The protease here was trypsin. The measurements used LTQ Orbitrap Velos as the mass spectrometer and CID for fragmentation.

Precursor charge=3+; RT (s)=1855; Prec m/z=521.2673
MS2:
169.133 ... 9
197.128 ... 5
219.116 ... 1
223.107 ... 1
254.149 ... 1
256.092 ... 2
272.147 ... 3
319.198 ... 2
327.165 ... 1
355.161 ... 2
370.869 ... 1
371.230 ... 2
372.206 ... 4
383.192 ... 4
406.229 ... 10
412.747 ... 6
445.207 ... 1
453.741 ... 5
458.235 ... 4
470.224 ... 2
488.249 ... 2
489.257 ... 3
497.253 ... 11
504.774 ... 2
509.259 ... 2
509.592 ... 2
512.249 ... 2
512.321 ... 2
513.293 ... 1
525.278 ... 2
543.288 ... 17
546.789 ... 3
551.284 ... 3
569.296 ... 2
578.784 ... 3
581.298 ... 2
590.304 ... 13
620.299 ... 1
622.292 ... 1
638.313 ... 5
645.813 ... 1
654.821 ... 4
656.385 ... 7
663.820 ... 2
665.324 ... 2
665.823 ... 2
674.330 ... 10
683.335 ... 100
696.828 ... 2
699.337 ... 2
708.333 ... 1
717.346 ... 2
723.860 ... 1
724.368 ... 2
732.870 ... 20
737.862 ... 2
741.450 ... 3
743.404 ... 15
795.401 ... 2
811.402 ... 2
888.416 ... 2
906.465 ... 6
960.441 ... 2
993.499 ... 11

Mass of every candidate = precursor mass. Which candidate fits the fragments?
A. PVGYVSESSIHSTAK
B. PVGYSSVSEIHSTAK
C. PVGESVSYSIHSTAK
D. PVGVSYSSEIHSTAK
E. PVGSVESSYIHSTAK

C
Ion types: b and y; matched: 15 for A, 13 for B, 21 for C, 13 for D and 18 for E.

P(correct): 0.99
What each peak is: 169.133 a2 | 197.128 b2 | 254.149 b3 | 272.147 y5++ | 319.198 y3 | 372.206 y7++ | 383.192 b4 | 406.229 y4 | 453.741 y8++ | 470.224 b5 | 488.249 y9-H2O++ | 497.253 y9++ | 525.278 y5-H2O | 543.288 y5 | 546.789 y10++ | 551.284 b6-H2O | 569.296 b6 | 578.784 b11++ | 581.298 y11-H2O++ | 590.304 y11++ | 638.313 b7-H2O | 645.813 y12-H2O++ | 654.821 y12++ | 663.820 b13-H2O++ | 674.330 y13-H2O++ | 683.335 y13++ | 699.337 b14-H2O++ | 723.860 y14-H2O++ | 724.368 y14-H2O++ isotope | 732.870 y14++ | 743.404 y7 | 888.416 b9-H2O | 906.465 y8 | 993.499 y9